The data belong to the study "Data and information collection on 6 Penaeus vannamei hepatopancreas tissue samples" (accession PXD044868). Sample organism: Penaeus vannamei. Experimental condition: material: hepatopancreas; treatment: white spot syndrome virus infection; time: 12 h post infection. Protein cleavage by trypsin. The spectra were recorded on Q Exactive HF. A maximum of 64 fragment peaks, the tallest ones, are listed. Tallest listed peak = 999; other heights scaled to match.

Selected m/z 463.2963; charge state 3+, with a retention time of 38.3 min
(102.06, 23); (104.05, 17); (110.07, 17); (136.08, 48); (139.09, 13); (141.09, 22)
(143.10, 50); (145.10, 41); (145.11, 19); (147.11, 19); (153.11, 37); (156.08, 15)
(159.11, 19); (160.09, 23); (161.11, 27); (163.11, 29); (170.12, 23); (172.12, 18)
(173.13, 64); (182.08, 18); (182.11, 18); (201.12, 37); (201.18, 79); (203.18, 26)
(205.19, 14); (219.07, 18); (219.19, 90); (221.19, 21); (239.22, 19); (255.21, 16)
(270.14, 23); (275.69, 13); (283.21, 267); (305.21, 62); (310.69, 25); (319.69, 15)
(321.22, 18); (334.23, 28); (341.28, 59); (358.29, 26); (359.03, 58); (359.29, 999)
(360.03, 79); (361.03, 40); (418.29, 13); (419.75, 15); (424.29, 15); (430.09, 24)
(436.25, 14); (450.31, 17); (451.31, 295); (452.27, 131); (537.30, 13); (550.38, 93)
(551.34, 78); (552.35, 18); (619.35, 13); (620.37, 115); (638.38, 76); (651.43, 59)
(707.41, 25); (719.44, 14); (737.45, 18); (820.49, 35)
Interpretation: [+304.2054]-FVSVTVK[+304.2054] 98%
Molecular formula: C51[13C]14H110N14[15N]2O16; Explained intensity: 27%; Backbone bonds with an ion: 6 of 6; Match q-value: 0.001; Source protein: Cj-cadherin (C7M84_005469, A0A3R7SUQ8); Neutral mass: 1386.867 Da
Fragment annotation: 275.69 (y2++) | 305.21 (cleaved tag) | 424.29 (a1) | 451.31 (y1) | 452.27 (b1) | 550.38 (y2) | 551.34 (b2) | 620.37 (b3-H2O) | 638.38 (b3) | 651.43 (y3) | 719.44 (b4-H2O) | 737.45 (b4) | 820.49 (b5-H2O)